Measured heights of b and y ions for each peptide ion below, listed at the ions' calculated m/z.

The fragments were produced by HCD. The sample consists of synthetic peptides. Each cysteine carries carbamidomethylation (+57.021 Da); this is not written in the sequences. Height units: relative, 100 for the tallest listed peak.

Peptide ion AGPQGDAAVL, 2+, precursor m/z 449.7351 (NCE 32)
132.102 100 y1
226.119 25 b3
231.170 15 y2
354.177 7 b4
526.226 13 b6
597.263 29 b7
668.300 34 b8
767.368 4 b9

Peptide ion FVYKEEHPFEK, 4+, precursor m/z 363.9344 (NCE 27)
147.113 45 y1
247.144 23 b2
260.642 100 y4^2+
276.155 21 y2
329.171 8 y5^2+
348.510 10 y8^3+
393.693 6 y6^2+
402.865 45 y9^3+
423.224 36 y3
435.887 37 y10^3+
458.214 14 y7^2+
520.277 87 y4
522.261 74 y8^2+
589.287 7 b9^2+
603.793 45 y9^2+
657.336 7 y5
786.378 20 y6
915.421 25 y7

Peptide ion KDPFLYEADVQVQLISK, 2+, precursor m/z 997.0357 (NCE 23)
234.145 25 y2
244.129 19 b2
347.229 16 y3
460.313 11 y4
488.250 6 b4
588.372 10 y5
601.334 29 b5
687.440 4 y6
764.398 25 b6
767.383 12 b13^2+
815.499 11 y7
823.925 14 b14^2+
875.475 100 y15^2+
880.467 6 b15^2+
893.440 18 b7
914.567 15 y8
923.983 4 b16^2+
932.988 23 y16^2+
964.477 13 b8
1029.594 13 y9
1079.504 5 b9
1100.631 22 y10
1229.674 24 y11
1392.737 23 y12
1505.821 4 y13
1646.842 6 b14
1749.942 5 y15

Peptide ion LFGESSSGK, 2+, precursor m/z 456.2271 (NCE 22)
147.113 2 y1
204.134 2 y2
261.160 38 b2
318.181 2 b3
378.198 1 y4
399.685 7 y8^2+
447.224 7 b4
465.230 6 y5
594.273 3 y6
651.294 100 y7
798.363 21 y8

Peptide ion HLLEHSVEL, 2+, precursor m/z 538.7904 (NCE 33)
132.102 16 y1
247.142 16 b4^2+
251.150 25 b2
261.145 6 y2
315.672 46 b5^2+
359.188 100 b6^2+
364.234 5 b3
408.722 14 b7^2+
473.243 36 b8^2+
493.277 22 b4
584.304 6 y5
630.336 10 b5
717.368 13 b6
816.436 5 b7
826.430 6 y7
939.515 7 y8